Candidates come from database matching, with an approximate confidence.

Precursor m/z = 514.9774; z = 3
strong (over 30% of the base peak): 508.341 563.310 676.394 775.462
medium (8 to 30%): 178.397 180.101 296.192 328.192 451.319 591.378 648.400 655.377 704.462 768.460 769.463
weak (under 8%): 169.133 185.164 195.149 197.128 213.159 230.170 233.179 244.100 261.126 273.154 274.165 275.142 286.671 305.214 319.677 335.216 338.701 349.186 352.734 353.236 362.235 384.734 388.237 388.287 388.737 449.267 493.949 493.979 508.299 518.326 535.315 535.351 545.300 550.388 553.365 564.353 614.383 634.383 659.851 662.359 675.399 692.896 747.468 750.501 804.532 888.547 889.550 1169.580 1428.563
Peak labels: 185.16 internal LV-CO, 213.16 internal LV, 261.13 internal LM[Oxidation], 296.19 y3-CH4SO(2+), 305.21 intact tag, 319.68 y3-NH3(2+), 328.19 y3(2+), 352.73 y4-CH4SO(2+), 362.24 b1, 384.73 y4(2+), 449.27 b2, 451.32 y1, 508.34 y2, 535.32 a3, 545.30 b3-H2O, 563.31 b3, 591.38 y3-CH4SO, 648.40 a4, 655.38 y3, 676.39 b4, 704.46 y4-CH4SO, 747.47 a5, 768.46 y4, 775.46 b5, 888.55 b6, 889.55 b6 M+1
Putative peptide: [TMTpro]-GSNLVLM[Oxidation]GK[TMTpro]
Estimated probability: 99%
Runners-up: none found
PTMs: a TMTpro tag on the N-terminus, oxidation on M7 and a TMTpro tag on K9; Backbone bonds with an ion: 8 of 8; Protein: Probable electron transfer flavoprotein subunit beta (CIR1, P42940); Location: 119-127; Neutral mass: 1541.910 Da

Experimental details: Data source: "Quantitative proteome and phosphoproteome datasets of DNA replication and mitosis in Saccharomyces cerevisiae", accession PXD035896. Species: Saccharomyces cerevisiae. Conditions of this sample: strain: W303; material: cells; genotype: wild type; medium: YEPD (yeast extract, peptone, glucose); method: TMT isobaric labelling. Digestion protease: trypsin. Fragmented by HCD.